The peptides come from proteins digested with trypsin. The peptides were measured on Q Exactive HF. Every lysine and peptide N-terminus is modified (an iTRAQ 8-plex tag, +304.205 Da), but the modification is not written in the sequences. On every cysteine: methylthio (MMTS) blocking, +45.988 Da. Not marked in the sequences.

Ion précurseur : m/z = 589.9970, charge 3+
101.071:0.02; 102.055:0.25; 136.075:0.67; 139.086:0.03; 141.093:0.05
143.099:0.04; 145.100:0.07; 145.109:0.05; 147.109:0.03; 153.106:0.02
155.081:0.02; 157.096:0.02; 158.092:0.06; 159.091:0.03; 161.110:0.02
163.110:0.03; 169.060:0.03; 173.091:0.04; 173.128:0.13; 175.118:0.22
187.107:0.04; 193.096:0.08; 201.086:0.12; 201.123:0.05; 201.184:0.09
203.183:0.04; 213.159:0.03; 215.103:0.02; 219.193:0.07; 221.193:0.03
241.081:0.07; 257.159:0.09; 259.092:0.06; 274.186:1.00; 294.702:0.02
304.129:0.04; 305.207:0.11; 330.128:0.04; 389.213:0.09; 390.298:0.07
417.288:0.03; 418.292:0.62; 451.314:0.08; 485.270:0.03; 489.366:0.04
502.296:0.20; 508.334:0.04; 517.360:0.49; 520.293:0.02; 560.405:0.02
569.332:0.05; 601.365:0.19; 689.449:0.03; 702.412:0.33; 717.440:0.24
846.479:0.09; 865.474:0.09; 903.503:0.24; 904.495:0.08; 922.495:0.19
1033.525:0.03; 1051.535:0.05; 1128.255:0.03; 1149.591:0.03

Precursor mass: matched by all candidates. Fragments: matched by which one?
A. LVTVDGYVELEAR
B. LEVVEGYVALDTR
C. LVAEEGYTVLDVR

Candidate C. How many b and y ions match? 3 for A, 2 for B and 14 for C.

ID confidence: 0.99
Matched peaks: y2+ = 274.186, immonium Y = 136.075, b1+ = 418.292, b2+ = 517.360, y6+ = 702.412, immonium E = 102.055, b4+ = 717.440, b6+ = 903.503, y1+ = 175.118, y4+ = 502.296, y8+ = 922.495, y5+ = 601.365, internal-TV-CO = 173.128, internal-AE = 201.086, y7+ = 865.474, y3+ = 389.213, b5+ = 846.479, y2-NH3+ = 257.159, y8-H2O+ = 904.495, internal-EE-H2O = 241.081, a1+ = 390.298, y1-NH3+ = 158.092, internal-EE = 259.092, y9+ = 1051.535, internal-TV = 201.123, internal-AE-CO = 173.091, a2+ = 489.366, internal-DV-CO = 187.107, internal-AEE = 330.128, y4-NH3+ = 485.270, a4+ = 689.449, internal-VL = 213.159, y9-H2O+ = 1033.525, a3+ = 560.405, internal-DV = 215.103